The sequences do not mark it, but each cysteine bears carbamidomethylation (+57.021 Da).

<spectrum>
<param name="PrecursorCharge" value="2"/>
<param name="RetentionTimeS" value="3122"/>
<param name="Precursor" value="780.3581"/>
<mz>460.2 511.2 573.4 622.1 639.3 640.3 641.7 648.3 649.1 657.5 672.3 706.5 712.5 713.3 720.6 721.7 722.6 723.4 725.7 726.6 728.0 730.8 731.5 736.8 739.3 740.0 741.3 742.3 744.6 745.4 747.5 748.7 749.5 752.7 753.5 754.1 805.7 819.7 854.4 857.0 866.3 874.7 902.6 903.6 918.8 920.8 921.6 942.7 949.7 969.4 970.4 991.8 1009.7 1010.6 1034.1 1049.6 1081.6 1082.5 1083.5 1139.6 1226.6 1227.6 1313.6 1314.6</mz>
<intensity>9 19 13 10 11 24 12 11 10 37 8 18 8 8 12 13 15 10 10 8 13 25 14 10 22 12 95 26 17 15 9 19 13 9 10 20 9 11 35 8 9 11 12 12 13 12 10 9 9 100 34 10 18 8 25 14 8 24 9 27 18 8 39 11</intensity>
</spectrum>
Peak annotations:
| m/z | ion |
|---|---|
| 511.2 | y4 |
| 640.3 | y5 +E |
| 741.3 | y6 +T |
| 854.4 | y7 +I |
| 969.4 | y8 +D |
| 1082.5 | y9 +L |
| 1139.6 | y10 +G |
| 1226.6 | y11 +S |
| 1313.6 | y12 +S |
| 657.5 | y12(2+) |
| 706.5 | b7 |
| 1049.6 | b10 +ITE |
| 460.2 | b5-H2O |
| 573.4 | b6-H2O |
| 742.3 | y6 13C |
| 970.4 | y8 13C |
| 1083.5 | y9 13C |
| 1227.6 | y11 13C |
| 1314.6 | y12 13C |
Plausible peptides:
#1 VFSSGLDITEM[Oxidation]CGK, confident
Mods: oxidation on M11; Precursor error: +0.6 ppm; Matched intensity: 50%; Backbone bonds with an ion: 9 of 13; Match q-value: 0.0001

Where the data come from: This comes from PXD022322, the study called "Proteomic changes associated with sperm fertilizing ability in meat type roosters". Organism: Gallus gallus. Recorded for this sample: material: spermatozoa. Protein digestion was performed with trypsin. Instrument | LTQ Orbitrap Velos. The fragment scans are low resolution (about ±0.5 m/z).